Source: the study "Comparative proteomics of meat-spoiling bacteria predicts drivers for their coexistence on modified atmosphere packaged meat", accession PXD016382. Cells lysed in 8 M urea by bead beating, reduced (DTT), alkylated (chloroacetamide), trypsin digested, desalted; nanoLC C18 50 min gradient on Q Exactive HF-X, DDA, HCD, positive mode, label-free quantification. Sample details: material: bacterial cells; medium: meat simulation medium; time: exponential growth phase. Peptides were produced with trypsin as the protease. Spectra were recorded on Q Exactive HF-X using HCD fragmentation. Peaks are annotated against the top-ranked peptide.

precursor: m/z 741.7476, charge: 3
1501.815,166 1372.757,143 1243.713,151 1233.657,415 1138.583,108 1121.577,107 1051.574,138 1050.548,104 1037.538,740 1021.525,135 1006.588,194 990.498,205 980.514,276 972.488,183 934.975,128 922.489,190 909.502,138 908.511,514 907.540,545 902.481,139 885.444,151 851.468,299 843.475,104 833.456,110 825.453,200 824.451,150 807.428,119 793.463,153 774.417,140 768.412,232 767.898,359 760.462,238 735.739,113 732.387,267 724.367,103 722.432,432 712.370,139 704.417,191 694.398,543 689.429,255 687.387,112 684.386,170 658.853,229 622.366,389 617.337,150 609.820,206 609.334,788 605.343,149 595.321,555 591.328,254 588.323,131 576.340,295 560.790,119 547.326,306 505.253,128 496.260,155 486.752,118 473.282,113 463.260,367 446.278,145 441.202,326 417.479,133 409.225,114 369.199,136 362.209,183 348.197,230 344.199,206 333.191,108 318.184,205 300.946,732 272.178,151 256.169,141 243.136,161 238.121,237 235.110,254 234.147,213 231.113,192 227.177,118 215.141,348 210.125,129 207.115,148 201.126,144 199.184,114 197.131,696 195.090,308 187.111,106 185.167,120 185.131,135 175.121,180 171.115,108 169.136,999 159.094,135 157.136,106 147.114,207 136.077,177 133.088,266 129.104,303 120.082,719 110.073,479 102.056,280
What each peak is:
169.136	PV-CO internal
609.334	b6
1037.538	b10
120.082	immonium F
197.131	PV internal
907.540	y8
110.073	immonium H
722.432	b7
622.366	y12++
463.260	y4
767.898	b15++
215.141	TI internal
195.090	b2
129.104	y1-H2O
851.468	b8
576.340	y5
102.056	immonium E
980.514	b9
732.387	b14++
689.429	y6
591.328	b6-H2O
760.462	y7
238.121	GT[Dehydrated]P internal
658.853	b13++
234.147	y2
147.114	y1
344.199	y3-H2O
318.184	VFA internal
1006.588	y9
704.417	b7-H2O
922.489	b18-H2O++
362.209	y3
1501.815	y14
243.136	IE internal
496.260	b5
1243.713	y12
824.451	b16++
201.126	IS internal
1372.757	y13
185.131	AL internal
560.790	b11++
227.177	LI internal
409.225	b4
199.184	LI-CO internal
735.739	p-H2O+++
833.456	b8-H2O
157.136	AL-CO internal
Candidate: HGTISLIEEGT[Dehydrated]PVFALLTQSK (85%) / other (15%)
Modifications: dehydration on T11
Elemental formula: C101H163N25O31
Calculated monoisotopic mass: 2222.1947 Da
Precursor error: +11.8 ppm
Bond coverage: 18 of 20
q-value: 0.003
Precursor neutral mass: 2222.221 Da
Order not shown by the fragments: H1-G2, T3-I4